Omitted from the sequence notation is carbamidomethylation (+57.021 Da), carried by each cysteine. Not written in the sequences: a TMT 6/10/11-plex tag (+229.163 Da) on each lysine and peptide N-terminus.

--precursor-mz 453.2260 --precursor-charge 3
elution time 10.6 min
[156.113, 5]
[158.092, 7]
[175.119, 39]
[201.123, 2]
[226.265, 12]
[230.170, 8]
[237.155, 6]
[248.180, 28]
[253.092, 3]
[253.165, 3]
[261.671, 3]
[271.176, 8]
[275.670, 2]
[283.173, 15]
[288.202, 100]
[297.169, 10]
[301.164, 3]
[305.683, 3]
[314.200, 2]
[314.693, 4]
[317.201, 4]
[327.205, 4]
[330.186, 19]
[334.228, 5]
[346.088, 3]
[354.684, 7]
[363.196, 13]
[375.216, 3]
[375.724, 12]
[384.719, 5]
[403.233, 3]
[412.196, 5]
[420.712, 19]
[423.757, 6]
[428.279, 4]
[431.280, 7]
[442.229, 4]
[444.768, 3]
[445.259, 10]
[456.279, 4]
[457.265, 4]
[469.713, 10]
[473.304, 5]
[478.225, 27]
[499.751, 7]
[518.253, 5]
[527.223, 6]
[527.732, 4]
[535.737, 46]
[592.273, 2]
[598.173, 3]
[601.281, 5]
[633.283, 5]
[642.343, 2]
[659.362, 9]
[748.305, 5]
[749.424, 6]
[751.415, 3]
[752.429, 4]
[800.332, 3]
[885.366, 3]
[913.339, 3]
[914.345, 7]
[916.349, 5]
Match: SRHDDDDIR
Probability: 99%
PTMs: only the fixed ones | Calculated mass: 1356.6585 Da | Mass error: -1.7 ppm | Backbone bonds with an ion: 8 of 8 | Species: Homo sapiens
Fragment ions: {"158.092": "y(1)-NH3", "175.119": "y(1)", "230.170": "cleaved tag", "237.155": "b(2)^2+", "253.092": "int. HD", "271.176": "y(2)-NH3", "288.202": "y(2)", "297.169": "b(3)-NH3^2+", "305.683": "b(3)^2+", "317.201": "b(1)", "346.088": "int. DDD", "354.684": "b(4)-NH3^2+", "363.196": "b(4)^2+", "403.233": "y(3)", "412.196": "b(5)-NH3^2+", "420.712": "b(5)^2+", "456.279": "b(2)-NH3", "469.713": "b(6)-NH3^2+", "473.304": "b(2)", "478.225": "b(6)^2+", "518.253": "y(4)", "527.223": "b(7)-NH3^2+", "535.737": "b(7)^2+", "592.273": "b(8)^2+", "633.283": "y(5)", "748.305": "y(6)", "885.366": "y(7)"}

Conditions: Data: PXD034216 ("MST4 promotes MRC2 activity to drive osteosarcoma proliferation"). Taxonomy: Homo sapiens. Experimental condition: strain: SaOS-2; material: osteosarcoma cells; tmt mix: MST4 overexpression and empty vector control, three replicates each. Proteolytic enzyme: trypsin. The spectra come from Orbitrap Fusion, and fragmentation was by HCD.